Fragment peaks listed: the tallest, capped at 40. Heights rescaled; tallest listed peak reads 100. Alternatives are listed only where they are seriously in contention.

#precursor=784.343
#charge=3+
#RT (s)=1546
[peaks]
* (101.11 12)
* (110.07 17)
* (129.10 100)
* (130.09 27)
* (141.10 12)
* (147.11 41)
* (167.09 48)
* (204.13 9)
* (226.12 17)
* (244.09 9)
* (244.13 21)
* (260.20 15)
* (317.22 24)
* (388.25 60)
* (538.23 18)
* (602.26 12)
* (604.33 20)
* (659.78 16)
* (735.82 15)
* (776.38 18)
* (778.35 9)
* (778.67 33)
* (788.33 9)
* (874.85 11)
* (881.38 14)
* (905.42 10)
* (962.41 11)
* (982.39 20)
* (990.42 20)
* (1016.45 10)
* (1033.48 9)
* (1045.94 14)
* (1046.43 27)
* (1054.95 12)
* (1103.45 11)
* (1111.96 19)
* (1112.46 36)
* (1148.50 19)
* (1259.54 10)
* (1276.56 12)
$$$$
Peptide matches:
1. KDQGGYTMH[Carbamidomethyl]QDQEGDTDAGLK: fairly high
PTMs: carbamidomethylation on H9
Calculated monoisotopic mass: 2350.0132 Da
Bonds covered: 14 of 20
Source protein: Microtubule-associated protein tau (MAPT, P10636)
Position in protein: 24-44
Species: Homo sapiens
Precursor neutral mass: 2350.007 Da
Assignments: 147.11 [y1], 260.20 [y2], 317.22 [y3], 388.25 [y4], 604.33 [y6], 776.38 [y8], 905.42 [y9], 1033.48 [y10], 1148.50 [y11], 1276.56 [y12], 735.82 [y13^2+], 990.42 [y18^2+], 1111.96 [y20^2+], 244.13 [b2], 881.38 [b8], 538.23 [b9^2+], 602.26 [b10^2+], 659.78 [b11^2+], 788.33 [b13^2+], 982.39 [b17^2+], 129.10 [y1-H2O], 130.09 [y1-NH3], 1016.45 [y10-NH3], 1259.54 [y12-NH3], 1045.94 [y19-NH3^2+], 1103.45 [y20-NH3^2+], 226.12 [b2-H2O], 101.11 [a1], 778.67 [precursor-NH3^3+], 244.09 [internal DQ], 110.07 [immonium H], 1112.46 [y20^2+ isotope]

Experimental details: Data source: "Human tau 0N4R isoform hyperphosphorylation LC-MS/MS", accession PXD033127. Sample source (organism): Homo sapiens. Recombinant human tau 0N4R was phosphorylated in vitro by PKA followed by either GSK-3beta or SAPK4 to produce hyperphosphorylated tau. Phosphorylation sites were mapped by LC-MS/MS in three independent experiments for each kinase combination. Sample details: material: recombinant tau 0N4R protein; genotype: wild type tau; treatment: PKA then SAPK4 phosphorylation. Protein cleavage by trypsin. Spectrometer: Q Exactive.